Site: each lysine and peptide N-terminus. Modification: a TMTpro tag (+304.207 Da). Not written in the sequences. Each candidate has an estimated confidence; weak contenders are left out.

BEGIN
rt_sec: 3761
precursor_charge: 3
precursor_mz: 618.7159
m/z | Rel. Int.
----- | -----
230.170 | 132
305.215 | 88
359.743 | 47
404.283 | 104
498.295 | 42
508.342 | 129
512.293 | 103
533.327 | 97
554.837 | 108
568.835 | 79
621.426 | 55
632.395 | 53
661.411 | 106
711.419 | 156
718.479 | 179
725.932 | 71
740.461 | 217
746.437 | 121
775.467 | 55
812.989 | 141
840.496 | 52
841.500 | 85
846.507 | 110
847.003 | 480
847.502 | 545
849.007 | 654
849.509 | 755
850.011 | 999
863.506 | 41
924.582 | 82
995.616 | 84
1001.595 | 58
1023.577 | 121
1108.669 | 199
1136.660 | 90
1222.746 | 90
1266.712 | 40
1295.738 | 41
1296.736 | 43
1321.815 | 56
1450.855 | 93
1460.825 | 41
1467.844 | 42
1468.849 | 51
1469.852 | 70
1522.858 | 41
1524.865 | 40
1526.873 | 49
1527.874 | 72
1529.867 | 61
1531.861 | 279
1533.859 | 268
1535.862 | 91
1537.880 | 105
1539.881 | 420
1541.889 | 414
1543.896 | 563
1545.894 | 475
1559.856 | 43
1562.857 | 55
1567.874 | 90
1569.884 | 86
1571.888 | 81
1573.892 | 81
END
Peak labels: -
Top candidate: no reliable match
Observed mass: 1853.126 Da

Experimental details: Sampled organism(s): Saccharomyces cerevisiae. Sample details: strain: W303; material: cells; genotype: wild type; medium: YEPD (yeast extract, peptone, glucose); method: TMT isobaric labelling. The protease used was trypsin. Peptides were fragmented with HCD.